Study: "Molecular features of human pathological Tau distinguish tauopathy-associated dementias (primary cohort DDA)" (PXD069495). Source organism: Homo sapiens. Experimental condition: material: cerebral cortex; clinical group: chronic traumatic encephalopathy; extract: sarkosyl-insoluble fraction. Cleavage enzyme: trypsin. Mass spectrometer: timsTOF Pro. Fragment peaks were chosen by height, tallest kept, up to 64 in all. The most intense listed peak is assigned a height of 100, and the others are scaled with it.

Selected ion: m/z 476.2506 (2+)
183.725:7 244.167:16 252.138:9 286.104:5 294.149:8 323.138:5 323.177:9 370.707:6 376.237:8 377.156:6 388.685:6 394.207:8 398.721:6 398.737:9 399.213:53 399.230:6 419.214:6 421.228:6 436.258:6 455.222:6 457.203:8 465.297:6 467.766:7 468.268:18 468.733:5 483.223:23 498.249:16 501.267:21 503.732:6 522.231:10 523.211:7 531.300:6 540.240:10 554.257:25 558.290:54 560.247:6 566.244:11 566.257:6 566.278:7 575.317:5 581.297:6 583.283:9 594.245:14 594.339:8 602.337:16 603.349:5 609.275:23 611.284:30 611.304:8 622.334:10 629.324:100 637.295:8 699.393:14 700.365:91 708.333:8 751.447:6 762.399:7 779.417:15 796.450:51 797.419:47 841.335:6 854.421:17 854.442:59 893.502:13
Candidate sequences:
1) PGPAAGGEAPK (prob. 99%)
Modified residues: none; Formula: C41H66N12O14; Calculated mass: 950.4821 Da; Backbone bonds with an ion: 8 of 10; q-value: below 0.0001; Taxon: Homo sapiens; Cleavage: one end was not made by the enzyme; Order not shown by the fragments: G7-E8, P10-K11
Fragment annotation:
y2 244.167
y5 501.267
y6 558.290
y7 629.324
y8 700.365
y9 797.419
y9²⁺ 399.213
y10 854.442
b3 252.138
b4 323.177
b5 394.207
b8 637.295
b9 708.333
y9-H2O 779.417
y10-NH3²⁺ 419.214
internal-PAAGGE 483.223